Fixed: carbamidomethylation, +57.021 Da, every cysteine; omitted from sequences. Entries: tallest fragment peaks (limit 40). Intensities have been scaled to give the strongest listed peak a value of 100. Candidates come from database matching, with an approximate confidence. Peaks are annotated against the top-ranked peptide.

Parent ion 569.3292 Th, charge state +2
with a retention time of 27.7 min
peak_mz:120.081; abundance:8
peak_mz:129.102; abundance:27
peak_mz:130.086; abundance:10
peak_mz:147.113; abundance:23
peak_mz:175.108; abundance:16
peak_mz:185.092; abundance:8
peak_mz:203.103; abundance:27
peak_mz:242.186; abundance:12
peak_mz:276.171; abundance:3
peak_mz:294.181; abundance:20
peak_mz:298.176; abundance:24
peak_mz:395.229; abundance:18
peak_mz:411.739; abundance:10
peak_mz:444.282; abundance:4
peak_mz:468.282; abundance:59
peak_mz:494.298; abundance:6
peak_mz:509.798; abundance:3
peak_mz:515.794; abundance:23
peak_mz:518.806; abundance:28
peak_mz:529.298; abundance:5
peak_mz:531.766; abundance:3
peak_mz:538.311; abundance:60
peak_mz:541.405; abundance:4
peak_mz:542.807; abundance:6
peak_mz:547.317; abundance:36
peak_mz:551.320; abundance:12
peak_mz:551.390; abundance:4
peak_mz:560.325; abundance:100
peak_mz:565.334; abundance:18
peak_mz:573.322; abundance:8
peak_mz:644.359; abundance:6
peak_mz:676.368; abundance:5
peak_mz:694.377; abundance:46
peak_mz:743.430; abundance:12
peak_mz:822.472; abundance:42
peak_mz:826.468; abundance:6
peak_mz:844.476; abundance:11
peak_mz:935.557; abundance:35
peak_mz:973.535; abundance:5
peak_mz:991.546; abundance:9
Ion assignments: y1 at 147.113 | y2 at 294.181 | y3 at 395.229 | y4 at 494.298 | y5 at 565.334 | y6 at 694.377 | y7 at 822.472 | y7++ at 411.739 | y8 at 935.557 | y8++ at 468.282 | y9++ at 518.806 | b2 at 203.103 | b4 at 444.282 | b5 at 573.322 | b6 at 644.359 | b7 at 743.430 | b8 at 844.476 | b9 at 991.546 | y1-H2O at 129.102 | y1-NH3 at 130.086 | y2-H2O at 276.171 | y6-H2O at 676.368 | y9-H2O++ at 509.798 | b2-H2O at 185.092 | b3-H2O at 298.176 | b8-H2O at 826.468 | b9-H2O at 973.535 | a2 at 175.108 | p-H2O++ at 560.325 | internal LK at 242.186 | imm. F at 120.081
Call: TTLKEAVTFK
Certainty: 99%
Chemical formula: C52H88N12O16 | Monoisotopic mass: 1136.6441 Da | Intensity explained: 80% | Bonds covered: 9 of 9 | Order taken from the database: none

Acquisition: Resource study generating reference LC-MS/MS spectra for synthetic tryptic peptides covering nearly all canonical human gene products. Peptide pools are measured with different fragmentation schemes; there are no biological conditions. Fragmentation method: HCD. The peptides are synthetic standards.